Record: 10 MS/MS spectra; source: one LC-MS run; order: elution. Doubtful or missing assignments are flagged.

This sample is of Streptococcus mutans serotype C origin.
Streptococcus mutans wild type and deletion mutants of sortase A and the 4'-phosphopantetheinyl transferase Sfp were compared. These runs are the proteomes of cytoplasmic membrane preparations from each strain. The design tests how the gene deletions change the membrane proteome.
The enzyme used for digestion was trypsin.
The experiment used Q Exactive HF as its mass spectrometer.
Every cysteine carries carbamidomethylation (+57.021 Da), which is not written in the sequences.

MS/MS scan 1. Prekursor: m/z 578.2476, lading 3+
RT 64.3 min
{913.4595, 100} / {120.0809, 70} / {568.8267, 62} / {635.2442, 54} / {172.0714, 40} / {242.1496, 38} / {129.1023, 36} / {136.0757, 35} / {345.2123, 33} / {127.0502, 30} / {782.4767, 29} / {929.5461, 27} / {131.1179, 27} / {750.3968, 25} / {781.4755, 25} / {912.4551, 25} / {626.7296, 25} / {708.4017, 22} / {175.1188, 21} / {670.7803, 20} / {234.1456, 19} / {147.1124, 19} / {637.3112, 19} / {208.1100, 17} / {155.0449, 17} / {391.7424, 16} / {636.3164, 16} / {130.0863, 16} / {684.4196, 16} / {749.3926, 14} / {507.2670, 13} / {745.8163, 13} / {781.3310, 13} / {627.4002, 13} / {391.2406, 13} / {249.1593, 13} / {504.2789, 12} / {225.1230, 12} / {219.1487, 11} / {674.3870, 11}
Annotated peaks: 147.1124 y1; 234.1456 y2; 745.8163 y13²⁺; 781.3310 y14²⁺; 172.0714 b2; 129.1023 y1-H2O; 130.0863 y1-NH3; 155.0449 b2-NH3; 120.0809 imm. F
Peptide: GNAGFVNLDDNNVMSK and a calcium ion in place of two protons (+37.947 Da), position not fixed by the fragments [40%]; alternatively another sequence or form [60%]

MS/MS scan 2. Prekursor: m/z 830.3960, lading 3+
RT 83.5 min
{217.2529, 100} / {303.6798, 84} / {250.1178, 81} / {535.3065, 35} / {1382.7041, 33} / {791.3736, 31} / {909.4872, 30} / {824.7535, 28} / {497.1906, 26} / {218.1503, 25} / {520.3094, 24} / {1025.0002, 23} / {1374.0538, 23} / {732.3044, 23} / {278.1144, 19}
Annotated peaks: 535.3065 y5; 909.4872 y8; 1382.7041 y13; 278.1144 b2; 497.1906 b7²⁺; 732.3044 b12-NH3²⁺; 250.1178 a2
Peptide: NYYHDYHLSDATVNFISLTSK via the M+1 peak [90%]
Share of listed intensity explained: 42%
Bond coverage: 5 of 20

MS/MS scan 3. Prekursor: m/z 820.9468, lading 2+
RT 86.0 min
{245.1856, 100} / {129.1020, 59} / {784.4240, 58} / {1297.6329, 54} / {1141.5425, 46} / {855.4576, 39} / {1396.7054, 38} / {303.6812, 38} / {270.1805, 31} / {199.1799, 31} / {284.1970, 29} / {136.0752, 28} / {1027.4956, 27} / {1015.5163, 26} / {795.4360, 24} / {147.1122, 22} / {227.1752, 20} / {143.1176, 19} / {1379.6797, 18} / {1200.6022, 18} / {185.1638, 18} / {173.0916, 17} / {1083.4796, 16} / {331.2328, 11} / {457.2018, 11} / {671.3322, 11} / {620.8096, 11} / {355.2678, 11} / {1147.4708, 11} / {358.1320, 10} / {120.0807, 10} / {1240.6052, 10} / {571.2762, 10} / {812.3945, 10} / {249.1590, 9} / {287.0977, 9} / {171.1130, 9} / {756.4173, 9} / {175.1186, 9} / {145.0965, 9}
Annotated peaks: 245.1856 y2; 671.3322 b6; 784.4240 b7; 855.4576 b8; 1027.4956 b10; 1141.5425 b11; 571.2762 b11²⁺; 1240.6052 b12; 620.8096 b12²⁺; 1297.6329 b13; 1396.7054 b14; 227.1752 y2-H2O; 1379.6797 b14-NH3; 756.4173 a7; 143.1176 internal-GI-CO; 171.1130 internal-GI; 270.1805 internal-GVL; 287.0977 internal-GDN; 358.1320 internal-AGDN
Peptide: KQLDEGIAGDNVGVLL [99%]
Share of listed intensity explained: 56%
Bond coverage: 8 of 15
Source protein: Elongation factor Tu (tuf, P72483)
Termini: one end was not made by the enzyme

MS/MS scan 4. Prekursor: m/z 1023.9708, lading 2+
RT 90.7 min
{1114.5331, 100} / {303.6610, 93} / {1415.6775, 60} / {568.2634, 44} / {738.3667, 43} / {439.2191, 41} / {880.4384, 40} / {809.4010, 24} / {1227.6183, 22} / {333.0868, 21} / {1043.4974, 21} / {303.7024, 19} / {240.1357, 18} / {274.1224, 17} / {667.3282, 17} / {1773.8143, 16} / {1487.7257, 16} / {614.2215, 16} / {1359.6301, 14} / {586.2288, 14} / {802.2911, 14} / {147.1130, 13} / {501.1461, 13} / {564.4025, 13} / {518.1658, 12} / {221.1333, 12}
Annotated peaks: 147.1130 y1; 439.2191 y3; 568.2634 y4; 667.3282 y5; 738.3667 y6; 809.4010 y7; 880.4384 y8; 1043.4974 y9; 1114.5331 y10; 1227.6183 y11; 1415.6775 y13; 274.1224 b2; 614.2215 b6-NH3; 802.2911 b8-NH3; 333.0868 internal-CGD
Peptide: LCGDNAGMIAYAAAVEYEK via the M+1 peak [98%]
Share of listed intensity explained: 67%
Bond coverage: 12 of 18
Source protein: tRNA N6-adenosine threonylcarbamoyltransferase (tsaD, Q8DVT0)

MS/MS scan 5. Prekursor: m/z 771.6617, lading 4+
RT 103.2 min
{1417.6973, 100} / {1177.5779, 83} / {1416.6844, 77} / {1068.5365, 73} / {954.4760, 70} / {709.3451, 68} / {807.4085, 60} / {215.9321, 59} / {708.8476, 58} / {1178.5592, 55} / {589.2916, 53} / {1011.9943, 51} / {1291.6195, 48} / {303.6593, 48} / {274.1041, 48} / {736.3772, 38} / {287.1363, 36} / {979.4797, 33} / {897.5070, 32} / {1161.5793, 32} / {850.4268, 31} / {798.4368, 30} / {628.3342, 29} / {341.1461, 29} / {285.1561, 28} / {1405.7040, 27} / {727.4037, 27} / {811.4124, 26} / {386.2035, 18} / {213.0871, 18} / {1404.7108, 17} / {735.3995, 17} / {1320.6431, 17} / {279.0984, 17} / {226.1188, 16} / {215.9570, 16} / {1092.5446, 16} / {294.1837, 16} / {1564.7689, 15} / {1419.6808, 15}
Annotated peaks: 294.1837 y2; 735.3995 y6; 850.4268 y7; 979.4797 y8; 1177.5779 y10; 589.2916 y10²⁺; 1291.6195 y11; 1404.7108 y12; 628.3342 b6; 727.4037 b7; 798.4368 b8; 897.5070 b9; 285.1561 internal-AVN; 287.1363 internal-TGQ; 386.2035 internal-NGIT; 1405.7040 y12 M+1
Peptide: VKN(deam)GDIVAVNGITGQVIINPTEDQIAEFK [80%]; alternatively another sequence or form [20%]

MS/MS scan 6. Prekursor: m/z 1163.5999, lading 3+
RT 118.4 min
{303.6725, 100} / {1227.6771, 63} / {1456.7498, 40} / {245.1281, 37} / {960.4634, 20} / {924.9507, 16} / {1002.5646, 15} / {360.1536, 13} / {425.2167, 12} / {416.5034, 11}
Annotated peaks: 1002.5646 y9; 1227.6771 y11; 360.1536 b3; 924.9507 b15²⁺; 960.4634 b16²⁺
Peptide: FDPFILLNHHQIDEEAINNPQAQTIIDTLK via the M+1 peak [30%]; alternatively FDPFILLNHHQIDEEAINN(deam)PQAQTIIDTLK [15%]; alternatively FDPFILLNHHQIDEEAIN(deam)NPQAQTIIDTLK [15%]; alternatively another sequence or form [40%]
Deamidation and a 13C precursor both add about 1 Da.

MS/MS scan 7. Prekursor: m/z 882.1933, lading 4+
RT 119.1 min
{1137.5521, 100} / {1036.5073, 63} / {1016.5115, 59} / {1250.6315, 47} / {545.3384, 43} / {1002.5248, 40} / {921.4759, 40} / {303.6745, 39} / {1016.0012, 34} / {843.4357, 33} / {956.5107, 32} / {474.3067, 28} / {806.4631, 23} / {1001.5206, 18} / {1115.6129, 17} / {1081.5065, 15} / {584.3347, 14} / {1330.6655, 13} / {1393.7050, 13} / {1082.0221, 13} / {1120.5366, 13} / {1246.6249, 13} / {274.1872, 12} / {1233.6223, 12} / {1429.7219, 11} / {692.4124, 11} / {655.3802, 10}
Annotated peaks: 274.1872 y2; 474.3067 y4; 545.3384 y5; 692.4124 y6; 806.4631 y7; 921.4759 y8; 1036.5073 y9; 1137.5521 y10; 1250.6315 y11; 584.3347 b6; 655.3802 b7; 843.4357 b9; 956.5107 b10; 1330.6655 b14; 1429.7219 b15; 1016.0012 b21²⁺; 1081.5065 b22²⁺; 1120.5366 y10-NH3; 1233.6223 y11-NH3; 1016.5115 b21²⁺ M+1
Peptide: KADIGVAMGITGTDVAKESADMILTDDNFASIVR via the M+1 peak [99%]
Share of listed intensity explained: 80%
Bond coverage: 17 of 33
Source protein: Cation-transporting P-type ATPase (IGS65_000915, A0AAX1K2Q8)

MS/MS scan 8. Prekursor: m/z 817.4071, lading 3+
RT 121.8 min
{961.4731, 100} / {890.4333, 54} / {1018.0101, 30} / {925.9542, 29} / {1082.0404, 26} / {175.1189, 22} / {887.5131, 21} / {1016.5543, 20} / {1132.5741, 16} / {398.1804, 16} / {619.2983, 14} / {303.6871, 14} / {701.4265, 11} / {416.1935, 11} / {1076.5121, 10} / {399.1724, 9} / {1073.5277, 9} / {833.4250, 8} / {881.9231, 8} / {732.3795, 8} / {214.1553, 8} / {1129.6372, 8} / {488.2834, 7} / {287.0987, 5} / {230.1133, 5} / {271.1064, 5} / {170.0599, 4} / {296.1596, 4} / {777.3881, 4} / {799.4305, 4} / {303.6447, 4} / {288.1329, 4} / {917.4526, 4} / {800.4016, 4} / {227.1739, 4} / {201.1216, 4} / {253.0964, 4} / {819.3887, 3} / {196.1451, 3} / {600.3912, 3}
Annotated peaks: 175.1189 y1; 619.2983 y5; 732.3795 y6; 833.4250 y7; 961.4731 y8; 1076.5121 y9; 890.4333 y16²⁺; 925.9542 y17²⁺; 1018.0101 y19²⁺; 1082.0404 y20²⁺; 1132.5741 y21²⁺; 288.1329 b2; 416.1935 b3; 881.9231 y16-NH3²⁺; 917.4526 y17-NH3²⁺; 1073.5277 y20-NH3²⁺; 398.1804 b3-H2O; 399.1724 b3-NH3; 201.1216 internal-LS; 230.1133 internal-TQ
Peptide: WTQIAAPELSAALDQTIGNSWR + a sodium ion in place of a proton (+21.982 Da) (site open) [90%]
Source protein: Alpha-1,4 glucan phosphorylase (IGS65_001035, A0AAX1K3M9)

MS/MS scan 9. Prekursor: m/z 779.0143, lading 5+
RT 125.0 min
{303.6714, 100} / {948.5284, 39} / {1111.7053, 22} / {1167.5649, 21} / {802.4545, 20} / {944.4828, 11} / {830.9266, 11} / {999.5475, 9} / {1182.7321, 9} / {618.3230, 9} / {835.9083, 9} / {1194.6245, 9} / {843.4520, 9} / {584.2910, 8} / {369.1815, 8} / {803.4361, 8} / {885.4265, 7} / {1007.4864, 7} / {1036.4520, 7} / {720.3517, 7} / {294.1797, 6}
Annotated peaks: 1111.7053 y10; 1182.7321 y11; 843.4520 y15²⁺; 948.5284 y17²⁺; 802.4545 b7; 1167.5649 b10; 584.2910 b10²⁺
Peptide: LHHVTTIYSDIAELNWTPISDWDAPLDKVVLTVK via the M+1 peak [55%]; alternatively another sequence or form [45%]

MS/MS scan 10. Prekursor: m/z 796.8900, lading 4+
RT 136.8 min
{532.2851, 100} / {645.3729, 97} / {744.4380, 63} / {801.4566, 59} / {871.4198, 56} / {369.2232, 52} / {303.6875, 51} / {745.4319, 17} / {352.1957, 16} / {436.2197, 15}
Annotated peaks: 369.2232 y3; 532.2851 y4; 645.3729 y5; 744.4380 y6; 801.4566 y7; 352.1957 y3-NH3
Peptide: ELPEGYFAQINHFMNEVYAQGVIYPPR via the M+2 peak [40%]; alternatively ELPEGYFAQINHFMN(deam)EVYAQGVIYPPR via the M+1 peak [10%]; alternatively ELPEGYFAQIN(deam)HFMNEVYAQGVIYPPR via the M+1 peak [5%]; alternatively another sequence or form [45%]
Deamidation and a 13C precursor both add about 1 Da.